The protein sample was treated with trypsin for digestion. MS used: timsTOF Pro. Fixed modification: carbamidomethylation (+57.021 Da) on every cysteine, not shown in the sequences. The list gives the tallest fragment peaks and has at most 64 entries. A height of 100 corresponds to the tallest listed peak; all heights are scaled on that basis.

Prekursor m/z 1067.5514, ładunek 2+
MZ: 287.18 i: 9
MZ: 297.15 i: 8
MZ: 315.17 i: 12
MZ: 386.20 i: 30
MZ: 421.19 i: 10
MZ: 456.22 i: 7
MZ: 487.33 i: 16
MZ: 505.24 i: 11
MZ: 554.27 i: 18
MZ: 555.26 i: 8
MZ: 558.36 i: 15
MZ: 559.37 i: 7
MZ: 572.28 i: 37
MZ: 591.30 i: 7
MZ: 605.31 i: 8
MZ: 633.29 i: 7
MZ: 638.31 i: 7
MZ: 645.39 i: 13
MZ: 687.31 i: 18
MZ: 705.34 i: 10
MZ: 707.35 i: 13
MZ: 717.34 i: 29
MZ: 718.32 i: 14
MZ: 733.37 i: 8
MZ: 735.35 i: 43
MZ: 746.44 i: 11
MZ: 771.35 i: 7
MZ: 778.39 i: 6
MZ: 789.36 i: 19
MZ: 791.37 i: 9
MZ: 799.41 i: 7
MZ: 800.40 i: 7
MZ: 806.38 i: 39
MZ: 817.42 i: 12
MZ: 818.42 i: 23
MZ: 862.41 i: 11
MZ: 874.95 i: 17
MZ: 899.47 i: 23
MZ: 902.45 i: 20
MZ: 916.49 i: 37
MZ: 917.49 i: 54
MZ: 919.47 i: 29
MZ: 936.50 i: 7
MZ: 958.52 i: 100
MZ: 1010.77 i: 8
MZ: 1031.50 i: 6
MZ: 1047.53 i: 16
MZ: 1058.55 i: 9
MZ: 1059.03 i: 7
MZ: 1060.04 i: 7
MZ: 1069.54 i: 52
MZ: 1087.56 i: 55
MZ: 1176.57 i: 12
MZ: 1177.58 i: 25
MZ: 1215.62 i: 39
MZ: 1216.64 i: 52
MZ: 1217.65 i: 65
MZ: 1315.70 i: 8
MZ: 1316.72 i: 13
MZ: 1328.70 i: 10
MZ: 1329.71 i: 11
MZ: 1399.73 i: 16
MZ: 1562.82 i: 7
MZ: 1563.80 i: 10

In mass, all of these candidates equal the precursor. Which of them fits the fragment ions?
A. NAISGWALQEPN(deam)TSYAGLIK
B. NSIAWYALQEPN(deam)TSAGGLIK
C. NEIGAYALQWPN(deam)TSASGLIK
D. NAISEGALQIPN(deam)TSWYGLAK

Choice B, NSIAWYALQEPN(deam)TSAGGLIK. Matched b and y fragment ions: 2 for A, 19 for B, 0 for C and 3 for D.

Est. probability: 0.95
Ions assigned: 287.18 = a3; 297.15 = b3-H2O; 315.17 = b3; 386.20 = b4; 421.19 = internal AWY; 487.33 = y5; 554.27 = b5-H2O; 555.26 = b5-NH3; 558.36 = y6; 572.28 = b5; 645.39 = y7; 707.35 = a6; 717.34 = b6-H2O; 718.32 = b6-NH3; 735.35 = b6; 746.44 = y8; 778.39 = a7; 789.36 = b7-NH3; 806.38 = b7; 874.95 = y16 2+; 902.45 = b8-NH3; 919.47 = b8; 958.52 = y10; 1047.53 = b9; 1058.55 = parent-H2O 2+; 1059.03 = parent-NH3 2+; 1069.54 = y11-H2O; 1087.56 = y11; 1176.57 = b10; 1215.62 = y12; 1328.70 = y13; 1329.71 = y13 13C; 1399.73 = y14; 1562.82 = y15